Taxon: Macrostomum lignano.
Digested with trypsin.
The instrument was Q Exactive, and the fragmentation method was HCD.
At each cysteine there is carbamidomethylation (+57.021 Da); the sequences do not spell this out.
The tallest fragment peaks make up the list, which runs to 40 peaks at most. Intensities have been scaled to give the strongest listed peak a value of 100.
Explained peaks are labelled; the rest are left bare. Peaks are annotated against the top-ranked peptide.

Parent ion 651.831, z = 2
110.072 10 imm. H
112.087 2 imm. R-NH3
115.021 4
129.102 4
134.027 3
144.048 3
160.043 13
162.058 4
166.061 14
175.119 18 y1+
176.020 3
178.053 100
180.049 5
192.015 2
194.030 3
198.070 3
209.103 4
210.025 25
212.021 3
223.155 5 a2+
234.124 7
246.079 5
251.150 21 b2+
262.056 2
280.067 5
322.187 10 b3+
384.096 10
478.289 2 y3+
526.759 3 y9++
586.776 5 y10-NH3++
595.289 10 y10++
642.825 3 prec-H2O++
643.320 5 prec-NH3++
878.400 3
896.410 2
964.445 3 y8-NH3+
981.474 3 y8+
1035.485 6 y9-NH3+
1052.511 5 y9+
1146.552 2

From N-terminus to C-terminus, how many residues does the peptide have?
It contains 11 residues.

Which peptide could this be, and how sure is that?
IHAASSEEFRR (prob. 99%)

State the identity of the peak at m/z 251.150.
You are looking at b2+ at m/z 251.150, which corresponds to the first 2 residues (IH), charge 1+.

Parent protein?
VWFD domain-containing protein (BOX15_Mlig008746g5, A0A267G4B8), residues 601 to 611 (shared; other genes: 2).